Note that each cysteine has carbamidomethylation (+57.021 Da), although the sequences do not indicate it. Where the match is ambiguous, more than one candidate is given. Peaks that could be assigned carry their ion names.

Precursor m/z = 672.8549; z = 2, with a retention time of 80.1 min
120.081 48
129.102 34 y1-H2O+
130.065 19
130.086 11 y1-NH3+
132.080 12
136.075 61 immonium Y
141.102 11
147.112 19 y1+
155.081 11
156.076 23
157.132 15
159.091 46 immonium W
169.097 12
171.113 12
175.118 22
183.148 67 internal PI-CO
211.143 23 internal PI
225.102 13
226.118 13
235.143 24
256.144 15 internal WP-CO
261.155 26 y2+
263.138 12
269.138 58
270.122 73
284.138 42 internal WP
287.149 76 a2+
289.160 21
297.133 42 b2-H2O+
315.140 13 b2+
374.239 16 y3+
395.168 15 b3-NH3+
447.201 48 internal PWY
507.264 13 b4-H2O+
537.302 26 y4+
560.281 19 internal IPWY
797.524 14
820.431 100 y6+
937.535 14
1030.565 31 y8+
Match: QWPIPWYLNK [very high, 99%]
Modified residues: none
Calculated mass: 1343.7026 Da
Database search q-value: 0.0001
Source protein: Large ribosomal subunit protein uL29m (Mrpl47, Q8K2Y7)
Protein's organism: Mus musculus

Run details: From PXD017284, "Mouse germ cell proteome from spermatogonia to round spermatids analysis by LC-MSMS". Organism: Mus musculus. Experimental condition: material: male germ cells; fraction: fraction 5. Proteins were digested with trypsin. MS/MS on Q Exactive HF, fragmentation by HCD.